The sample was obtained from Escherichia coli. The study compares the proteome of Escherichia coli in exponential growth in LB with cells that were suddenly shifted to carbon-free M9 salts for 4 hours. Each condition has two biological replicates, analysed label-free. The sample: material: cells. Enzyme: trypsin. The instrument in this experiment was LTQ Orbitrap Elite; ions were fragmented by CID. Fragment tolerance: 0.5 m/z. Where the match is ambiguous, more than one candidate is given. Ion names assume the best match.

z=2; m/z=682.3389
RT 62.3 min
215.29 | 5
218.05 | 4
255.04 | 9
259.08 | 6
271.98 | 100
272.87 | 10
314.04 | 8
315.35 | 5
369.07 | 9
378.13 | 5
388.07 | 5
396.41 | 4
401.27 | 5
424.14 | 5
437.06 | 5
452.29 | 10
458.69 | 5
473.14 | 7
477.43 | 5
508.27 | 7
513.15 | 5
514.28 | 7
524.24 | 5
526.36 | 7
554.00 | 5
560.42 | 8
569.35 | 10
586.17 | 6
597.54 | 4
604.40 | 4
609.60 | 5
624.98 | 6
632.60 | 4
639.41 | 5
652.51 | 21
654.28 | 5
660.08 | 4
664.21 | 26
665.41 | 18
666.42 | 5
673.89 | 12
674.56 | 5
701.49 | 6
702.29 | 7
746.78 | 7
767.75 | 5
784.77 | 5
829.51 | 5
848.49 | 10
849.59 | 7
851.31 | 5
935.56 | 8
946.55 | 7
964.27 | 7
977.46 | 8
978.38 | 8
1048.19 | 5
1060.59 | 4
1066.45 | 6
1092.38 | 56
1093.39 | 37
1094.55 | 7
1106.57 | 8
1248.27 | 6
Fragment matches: 271.98 (y(2) +PR), 401.27 (y(3) +E), 514.28 (y(4) +L), 1092.38 (b(9)), 255.04 (y(2)-NH3), 314.04 (b(3)-H2O), 1093.39 (b(9) iso1)
Best match: DESFTNRLEPR
P(correct): 0.99
Chemical formula: C57H90N18O21 | Matched intensity: 36% | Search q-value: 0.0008 | Protein: Protein HtrL (htrL, P25666) | Location: 95-105 | Organism: Escherichia coli | Order taken from the database: D1-R7, P10-R11